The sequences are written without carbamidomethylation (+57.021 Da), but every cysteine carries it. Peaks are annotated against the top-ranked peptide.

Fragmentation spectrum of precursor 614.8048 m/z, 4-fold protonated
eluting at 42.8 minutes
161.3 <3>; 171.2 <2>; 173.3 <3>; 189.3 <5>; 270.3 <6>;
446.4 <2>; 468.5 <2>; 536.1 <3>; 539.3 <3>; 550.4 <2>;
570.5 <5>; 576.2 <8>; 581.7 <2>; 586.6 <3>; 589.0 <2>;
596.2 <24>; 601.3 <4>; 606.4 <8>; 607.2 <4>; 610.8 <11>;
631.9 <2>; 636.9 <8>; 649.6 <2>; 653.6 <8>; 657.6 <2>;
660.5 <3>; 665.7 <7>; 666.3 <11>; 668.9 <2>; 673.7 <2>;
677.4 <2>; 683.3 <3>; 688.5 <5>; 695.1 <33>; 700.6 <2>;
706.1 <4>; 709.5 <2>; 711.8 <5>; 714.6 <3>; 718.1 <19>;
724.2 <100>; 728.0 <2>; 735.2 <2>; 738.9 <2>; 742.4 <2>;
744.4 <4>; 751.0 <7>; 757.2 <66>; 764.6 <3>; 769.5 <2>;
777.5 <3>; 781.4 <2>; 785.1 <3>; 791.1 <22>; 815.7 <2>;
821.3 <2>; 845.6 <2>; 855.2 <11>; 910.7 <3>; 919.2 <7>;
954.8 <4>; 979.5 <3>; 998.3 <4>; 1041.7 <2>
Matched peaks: 695.1 is y19+++, 596.2 is y11++, 791.1 is y14++, 855.2 is y15++, 636.9 is y17+++, 769.5 is b15++
Peptide matches:
1) STVSSSAQKFQDLGTRTSESPSR: 99%
PTMs: none
Chemical formula: C100H166N32O40
Monoisotopic mass: 2455.1939 Da
Matched intensity: 20%
Cleavages seen: 6 of 22
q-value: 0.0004
Source protein: Septin-9 isoform X1 (SEPTIN9, A0A6J0T3T9)
Location: 57-79
Protein's organism: Pogona vitticeps
Residues whose order the peaks leave open: S1-S4, A7-Q8, F10-D12, L13-T15, R16-R23

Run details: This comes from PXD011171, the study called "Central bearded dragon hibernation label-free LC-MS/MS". The origin of the sample is Pogona vitticeps. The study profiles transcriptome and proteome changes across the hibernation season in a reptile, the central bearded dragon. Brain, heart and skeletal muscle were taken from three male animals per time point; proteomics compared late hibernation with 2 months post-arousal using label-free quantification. Digestion: trypsin. Mass spectrometer used: Orbitrap Fusion Lumos. The fragment scans are low resolution (about ±0.5 m/z).